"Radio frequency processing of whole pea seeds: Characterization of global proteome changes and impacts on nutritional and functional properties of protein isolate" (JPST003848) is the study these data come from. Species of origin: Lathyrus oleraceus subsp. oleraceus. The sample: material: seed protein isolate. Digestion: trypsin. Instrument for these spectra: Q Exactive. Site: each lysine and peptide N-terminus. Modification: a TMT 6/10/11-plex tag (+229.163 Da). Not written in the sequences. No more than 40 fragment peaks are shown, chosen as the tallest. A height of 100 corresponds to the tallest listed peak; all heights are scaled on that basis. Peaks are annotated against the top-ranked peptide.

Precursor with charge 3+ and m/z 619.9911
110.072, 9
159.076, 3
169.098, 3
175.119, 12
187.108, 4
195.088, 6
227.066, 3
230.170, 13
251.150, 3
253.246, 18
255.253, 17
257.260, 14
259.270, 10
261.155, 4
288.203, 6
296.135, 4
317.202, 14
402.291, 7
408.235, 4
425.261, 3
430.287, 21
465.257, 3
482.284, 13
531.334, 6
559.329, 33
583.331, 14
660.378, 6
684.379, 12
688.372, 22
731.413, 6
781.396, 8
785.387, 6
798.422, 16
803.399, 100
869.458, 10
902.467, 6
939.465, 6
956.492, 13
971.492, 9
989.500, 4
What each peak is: 175.119 is y1, 288.203 is y2, 425.261 is y3, 482.284 is y4, 583.331 is y5, 684.379 is y6, 798.422 is y7, 869.458 is y8, 956.492 is y9, 317.202 is b1, 430.287 is b2, 559.329 is b3, 688.372 is b4, 803.399 is b5, 902.467 is b6, 989.500 is b7, 408.235 is y3-17, 465.257 is y4-17, 781.396 is y7-17, 939.465 is y9-17, 785.387 is b5-18, 971.492 is b7-18, 402.291 is a2, 531.334 is a3, 660.378 is a4, 159.076 is internal SA, 169.098 is internal VS-18, 187.108 is internal VS, 195.088 is internal GH, 251.150 is internal HL, 296.135 is internal TGH, 110.072 is imm H, 230.170 is whole tag
Match: SIEEDVSANTTGHLR
Assignment confidence: 0.99
Elemental formula: C74[13C]4H129N22[15N]O29
Theoretical neutral mass: 1856.9431 Da
Precursor error: +4.5 ppm
Bond coverage: 14 of 14
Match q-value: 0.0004
Organism: Pisum sativum
Neutral mass: 1856.951 Da